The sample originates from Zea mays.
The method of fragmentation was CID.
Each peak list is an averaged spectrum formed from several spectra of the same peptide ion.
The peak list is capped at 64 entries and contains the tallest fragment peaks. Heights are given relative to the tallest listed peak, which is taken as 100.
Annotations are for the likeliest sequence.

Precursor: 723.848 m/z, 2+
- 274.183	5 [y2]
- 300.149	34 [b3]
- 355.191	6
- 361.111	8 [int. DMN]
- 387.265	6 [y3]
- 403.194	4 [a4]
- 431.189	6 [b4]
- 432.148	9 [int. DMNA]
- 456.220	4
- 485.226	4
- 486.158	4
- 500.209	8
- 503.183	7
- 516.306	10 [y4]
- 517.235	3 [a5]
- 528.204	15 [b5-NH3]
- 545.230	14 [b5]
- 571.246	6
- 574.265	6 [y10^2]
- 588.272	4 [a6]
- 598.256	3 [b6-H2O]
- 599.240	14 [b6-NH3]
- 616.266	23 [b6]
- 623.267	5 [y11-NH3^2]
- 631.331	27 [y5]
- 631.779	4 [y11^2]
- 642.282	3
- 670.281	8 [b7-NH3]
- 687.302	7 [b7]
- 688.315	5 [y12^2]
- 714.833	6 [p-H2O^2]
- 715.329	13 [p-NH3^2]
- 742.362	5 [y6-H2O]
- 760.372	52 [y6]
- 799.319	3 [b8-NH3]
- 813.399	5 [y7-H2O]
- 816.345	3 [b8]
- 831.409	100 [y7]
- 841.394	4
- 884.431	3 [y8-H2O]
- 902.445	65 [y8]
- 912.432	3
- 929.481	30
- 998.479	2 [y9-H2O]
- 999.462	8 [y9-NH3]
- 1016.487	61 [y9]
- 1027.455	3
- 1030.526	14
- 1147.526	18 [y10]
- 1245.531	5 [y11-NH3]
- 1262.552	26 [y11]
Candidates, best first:
1. ALDMNAAEDEIVR, probability 0.99
Modifications: none